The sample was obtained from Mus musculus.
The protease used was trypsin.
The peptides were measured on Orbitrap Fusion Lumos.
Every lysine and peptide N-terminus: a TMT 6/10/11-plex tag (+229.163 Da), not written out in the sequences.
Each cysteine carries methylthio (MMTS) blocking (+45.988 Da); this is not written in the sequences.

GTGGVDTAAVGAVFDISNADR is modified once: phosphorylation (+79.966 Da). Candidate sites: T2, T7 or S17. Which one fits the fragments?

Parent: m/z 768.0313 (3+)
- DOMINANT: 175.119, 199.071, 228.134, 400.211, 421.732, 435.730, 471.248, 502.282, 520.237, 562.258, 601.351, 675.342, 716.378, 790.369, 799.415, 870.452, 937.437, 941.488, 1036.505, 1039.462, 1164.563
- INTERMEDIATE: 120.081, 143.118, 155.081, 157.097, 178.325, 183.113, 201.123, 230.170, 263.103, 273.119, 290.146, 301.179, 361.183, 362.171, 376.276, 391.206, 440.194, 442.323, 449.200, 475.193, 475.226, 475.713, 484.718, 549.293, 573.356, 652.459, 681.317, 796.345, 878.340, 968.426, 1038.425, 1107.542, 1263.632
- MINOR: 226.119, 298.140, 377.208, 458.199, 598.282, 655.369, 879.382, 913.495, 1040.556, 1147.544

Fits T7, not T2: b4 at 502.282, b5 at 601.351 and b6 at 716.378. It is T7, and not S17, that fits y6 at 675.342, y8 at 937.437 and y11 at 1164.563. Result: site T7, GTGGVDT[Phospho]AAVGAVFDISNADR.

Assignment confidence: very likely, 90%
Assigned peaks:
y1 175.119
y2 290.146
y3 361.183
y4 475.226
y5 562.258
y6 675.342
y7 790.369
y8 937.437
y9 1036.505
y10 1107.542
y11 1164.563
y12 1263.632
b4 502.282
b5 601.351
b6 716.378
b8 968.426
b9 1039.462
y2-NH3 273.119
y4-NH3 458.199
y11-NH3 1147.544
b7-H3PO4 799.415
b7-H2O 879.382
b8-H3PO4 870.452
b9-H3PO4 941.488
b10-H3PO4 1040.556
a5 573.356
int GV 157.097
int IS-H2O 183.113
int IS 201.123
int AVG 228.134
int FD 263.103
int VFD 362.171
F immonium 120.081
intact tag 230.170